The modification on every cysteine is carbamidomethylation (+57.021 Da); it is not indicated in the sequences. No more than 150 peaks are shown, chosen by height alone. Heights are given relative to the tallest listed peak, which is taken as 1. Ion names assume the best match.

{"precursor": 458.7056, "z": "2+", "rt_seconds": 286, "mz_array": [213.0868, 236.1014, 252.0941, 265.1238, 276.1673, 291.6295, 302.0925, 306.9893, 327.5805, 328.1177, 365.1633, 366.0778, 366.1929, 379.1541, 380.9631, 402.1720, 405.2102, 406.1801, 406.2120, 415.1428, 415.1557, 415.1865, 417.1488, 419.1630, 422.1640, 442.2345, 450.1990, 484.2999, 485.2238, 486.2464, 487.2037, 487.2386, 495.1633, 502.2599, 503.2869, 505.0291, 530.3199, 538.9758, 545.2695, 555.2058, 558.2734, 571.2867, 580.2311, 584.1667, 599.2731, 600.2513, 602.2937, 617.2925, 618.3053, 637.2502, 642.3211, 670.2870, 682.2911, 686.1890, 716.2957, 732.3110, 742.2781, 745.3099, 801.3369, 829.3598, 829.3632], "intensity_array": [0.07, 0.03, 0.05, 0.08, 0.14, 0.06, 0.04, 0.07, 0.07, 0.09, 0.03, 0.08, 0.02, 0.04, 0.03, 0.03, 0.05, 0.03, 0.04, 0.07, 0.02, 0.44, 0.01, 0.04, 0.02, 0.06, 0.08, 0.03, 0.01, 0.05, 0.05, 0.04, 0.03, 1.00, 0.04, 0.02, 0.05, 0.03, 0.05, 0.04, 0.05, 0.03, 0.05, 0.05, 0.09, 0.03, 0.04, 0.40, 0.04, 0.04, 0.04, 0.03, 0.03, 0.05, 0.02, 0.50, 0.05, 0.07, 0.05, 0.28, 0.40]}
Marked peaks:
y2 +TR	276.1673
y3 +E	405.2102
y4 +P	502.2599
y5 +D	617.2925
y6 +D	732.3110
y7 +P	829.3632
y7^2	415.1865
b4	415.1428
b7 +PET	742.2781
y4-NH3	485.2238
y5-H2O	599.2731
y5-NH3	600.2513
y7-H2O^2	406.1801
parent-NH3^2	450.1990
internal-PD	213.0868
First choice: SPDDPETR (99%)
Elemental formula: C36H57N11O17 | Mass error: +3.6 ppm | Protein match: Cbb3-type cytochrome c oxidase subunit (ccoP, Q57F00) | Residues: 162-169 | Protein's organism: Brucella abortus | Measured neutral mass: 915.397 Da

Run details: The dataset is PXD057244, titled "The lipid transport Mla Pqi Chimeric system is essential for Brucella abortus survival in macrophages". The sample analysed here came from Brucella abortus. Digestion enzyme: trypsin. The mass spectrometer used for acquisition was timsTOF Pro.